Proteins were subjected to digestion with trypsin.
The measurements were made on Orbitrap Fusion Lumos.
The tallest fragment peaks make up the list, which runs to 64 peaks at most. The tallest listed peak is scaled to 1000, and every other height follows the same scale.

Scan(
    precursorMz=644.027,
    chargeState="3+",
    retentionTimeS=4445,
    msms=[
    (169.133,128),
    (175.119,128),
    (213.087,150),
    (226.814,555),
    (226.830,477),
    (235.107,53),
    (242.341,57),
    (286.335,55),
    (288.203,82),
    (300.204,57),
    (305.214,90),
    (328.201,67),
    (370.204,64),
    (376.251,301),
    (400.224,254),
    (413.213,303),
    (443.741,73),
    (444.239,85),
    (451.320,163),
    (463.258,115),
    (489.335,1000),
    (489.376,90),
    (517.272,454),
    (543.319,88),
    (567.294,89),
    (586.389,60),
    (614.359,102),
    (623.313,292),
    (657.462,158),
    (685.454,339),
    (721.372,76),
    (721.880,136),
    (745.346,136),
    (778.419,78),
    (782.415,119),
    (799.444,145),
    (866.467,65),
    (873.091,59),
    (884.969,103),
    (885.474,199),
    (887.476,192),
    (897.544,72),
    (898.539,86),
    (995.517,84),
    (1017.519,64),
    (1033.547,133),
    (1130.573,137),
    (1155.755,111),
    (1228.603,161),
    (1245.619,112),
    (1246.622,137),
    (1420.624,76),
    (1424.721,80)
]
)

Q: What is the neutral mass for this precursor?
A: The calculation (m/z − 1.00728) × 3 returns 1929.059 Da.

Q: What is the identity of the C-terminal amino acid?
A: Arginine, symbol R.

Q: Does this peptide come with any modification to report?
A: Yes. Present: a TMTpro tag on the N-terminus.

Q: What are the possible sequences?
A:
1. [TMTpro]-ALPVPDFSPEEIRR - 99%

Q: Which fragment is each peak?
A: 175.119 (y1) | 213.087 (int(PD)) | 235.107 (int(FS)) | 305.214 (intact tag) | 376.251 (b1) | 400.224 (y6++) | 443.741 (y7++) | 489.335 (b2) | 517.272 (y8++) | 586.389 (b3) | 623.313 (y10++) | 657.462 (a4) | 685.454 (b4) | 721.372 (y12++) | 782.415 (y6-NH3) | 799.444 (y6) | 897.544 (b6) | 1033.547 (y8) | 1130.573 (y9-H2O) | 1228.603 (y10-NH3) | 1245.619 (y10) | 1246.622 (y10 13C) | 1424.721 (y12-NH3)

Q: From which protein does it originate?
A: Glutathionylspermidine synthase pre-ATP-grasp-like domain-containing protein (Bd3526, Q6MHL5), residues 123 to 136.

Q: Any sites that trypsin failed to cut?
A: Missed cleavage count: 1; located after R13.